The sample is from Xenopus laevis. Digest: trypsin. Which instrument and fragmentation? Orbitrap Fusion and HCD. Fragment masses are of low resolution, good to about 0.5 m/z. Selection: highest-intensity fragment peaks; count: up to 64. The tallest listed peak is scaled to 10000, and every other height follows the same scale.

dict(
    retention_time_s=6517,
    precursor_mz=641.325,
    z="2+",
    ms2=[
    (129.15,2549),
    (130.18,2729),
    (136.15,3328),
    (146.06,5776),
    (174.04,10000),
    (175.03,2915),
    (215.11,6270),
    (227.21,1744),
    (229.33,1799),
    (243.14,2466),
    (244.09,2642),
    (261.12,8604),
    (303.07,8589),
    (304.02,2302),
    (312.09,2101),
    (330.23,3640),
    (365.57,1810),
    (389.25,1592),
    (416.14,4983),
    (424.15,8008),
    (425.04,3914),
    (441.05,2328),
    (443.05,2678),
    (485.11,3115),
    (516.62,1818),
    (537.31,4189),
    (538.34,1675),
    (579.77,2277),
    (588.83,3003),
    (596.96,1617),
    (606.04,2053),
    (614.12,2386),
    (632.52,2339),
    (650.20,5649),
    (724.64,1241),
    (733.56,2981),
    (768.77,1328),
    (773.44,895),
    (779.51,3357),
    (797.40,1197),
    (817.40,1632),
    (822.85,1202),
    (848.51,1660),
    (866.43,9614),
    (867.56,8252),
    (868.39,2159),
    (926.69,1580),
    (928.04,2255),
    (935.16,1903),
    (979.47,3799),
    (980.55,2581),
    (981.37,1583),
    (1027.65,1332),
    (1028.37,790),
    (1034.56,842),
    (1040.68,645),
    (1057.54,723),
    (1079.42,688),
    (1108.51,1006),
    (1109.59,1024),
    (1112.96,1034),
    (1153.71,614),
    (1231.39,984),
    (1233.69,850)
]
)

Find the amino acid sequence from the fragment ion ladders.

Precursor m/z = 641.325, charge = 2+, neutral mass = 1280.635 Da.

Stepping through the y ions from the C-terminus, beginning from water plus a proton (19.018):
y2 261.12: +242.10 = a gap that could be E + L/I, or K/Q + N
y3 424.15: +163.03 = Y
y4 537.31: +113.16 = L/I
y5 650.20: +112.89 = L/I
y6 779.51: +129.31 = E
y7 866.43: +86.92 = S
y8 979.47: +113.04 = L/I
y9 1108.51: +129.04 = E
End of the y ladder to MH+: 173.13 = a gap, not read here

b series, N-terminal end first, starting from the mass of a proton (1.007):
b(n) 174.04: +173.03 = a gap, not read here
b(n) 303.07: +129.03 = E
b(n) 416.14: +113.07 = L/I

From these steps alone: [173.03]ELSELLY[242.10]. Leu and Ile weigh the same, so both are written L.

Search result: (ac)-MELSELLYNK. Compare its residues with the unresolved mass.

- (ac)-M: calculated 173.051, observed 173.03
- NK: calculated 242.138, observed 242.10
The whole peptide comes to 1280.632 Da, against 1280.635 measured.

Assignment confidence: secure, 99%
Annotated peaks:
* 129.15 = y1-H2O
* 136.15 = Y immonium
* 146.06 = a1
* 174.04 = b1
* 243.14 = y2-H2O
* 244.09 = y2-NH3
* 261.12 = y2
* 303.07 = b2
* 416.14 = b3
* 424.15 = y3
* 485.11 = b4-H2O
* 537.31 = y4
* 538.34 = y4 isotope
* 614.12 = b5-H2O
* 632.52 = parent-H2O++
* 650.20 = y5
* 779.51 = y6
* 866.43 = y7
* 979.47 = y8
* 980.55 = y8 isotope
* 1108.51 = y9